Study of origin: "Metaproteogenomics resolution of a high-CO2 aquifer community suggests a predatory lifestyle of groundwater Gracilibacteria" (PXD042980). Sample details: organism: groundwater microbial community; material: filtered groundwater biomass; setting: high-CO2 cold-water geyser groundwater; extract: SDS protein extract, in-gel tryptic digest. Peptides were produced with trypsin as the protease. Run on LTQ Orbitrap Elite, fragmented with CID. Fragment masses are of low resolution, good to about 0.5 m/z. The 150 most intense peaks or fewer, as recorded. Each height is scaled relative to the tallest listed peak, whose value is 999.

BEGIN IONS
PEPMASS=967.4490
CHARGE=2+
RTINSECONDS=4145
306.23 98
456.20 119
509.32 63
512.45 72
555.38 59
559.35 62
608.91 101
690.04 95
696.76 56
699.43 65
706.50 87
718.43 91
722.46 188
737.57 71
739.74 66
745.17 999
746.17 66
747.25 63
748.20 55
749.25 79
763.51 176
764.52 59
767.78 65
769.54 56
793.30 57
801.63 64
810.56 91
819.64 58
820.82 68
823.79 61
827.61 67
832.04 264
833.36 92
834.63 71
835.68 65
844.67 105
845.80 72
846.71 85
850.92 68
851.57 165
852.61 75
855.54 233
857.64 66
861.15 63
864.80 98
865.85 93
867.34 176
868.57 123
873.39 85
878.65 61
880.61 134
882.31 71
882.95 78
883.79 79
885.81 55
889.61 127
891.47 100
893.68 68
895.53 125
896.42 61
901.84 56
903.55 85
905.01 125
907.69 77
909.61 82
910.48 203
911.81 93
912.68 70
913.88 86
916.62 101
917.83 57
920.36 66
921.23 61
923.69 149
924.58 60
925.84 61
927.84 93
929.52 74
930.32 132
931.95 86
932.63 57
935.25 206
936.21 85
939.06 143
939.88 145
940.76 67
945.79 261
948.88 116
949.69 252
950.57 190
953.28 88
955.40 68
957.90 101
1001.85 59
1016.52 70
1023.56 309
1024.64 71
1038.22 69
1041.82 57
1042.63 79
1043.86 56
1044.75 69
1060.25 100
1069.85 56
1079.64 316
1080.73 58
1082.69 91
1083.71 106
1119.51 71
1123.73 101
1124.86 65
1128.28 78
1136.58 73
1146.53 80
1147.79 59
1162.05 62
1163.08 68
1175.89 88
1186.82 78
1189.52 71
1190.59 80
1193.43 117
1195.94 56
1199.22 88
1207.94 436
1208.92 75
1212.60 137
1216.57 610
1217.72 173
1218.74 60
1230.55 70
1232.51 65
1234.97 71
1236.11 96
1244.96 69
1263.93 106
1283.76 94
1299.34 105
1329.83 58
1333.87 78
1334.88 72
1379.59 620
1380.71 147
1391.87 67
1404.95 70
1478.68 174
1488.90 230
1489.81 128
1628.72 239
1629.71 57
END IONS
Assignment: GVDALVYHIDEATEDMR
ID confidence: 99%
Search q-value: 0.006
Precursor neutral mass: 1932.883 Da
Identified fragments: y2 306.23, b5 456.20, b6 555.38, y10(2+) 608.91, b7 718.43, y6 722.46, y14(2+) 832.04, y7-H2O 833.36, y7 851.57, y7 isotope 852.61, b8 855.54, b16(2+) or y15-H2O(2+) 880.61, y15(2+) 889.61, y16(2+) 939.06, y9 1079.64, y9 isotope 1080.73, b10 1083.71, b11 1212.60, y10 1216.57, y10 isotope 1217.72, b12 1283.76, y11 1379.59, y11 isotope 1380.71, y12 1478.68, b15 1628.72, b15 isotope 1629.71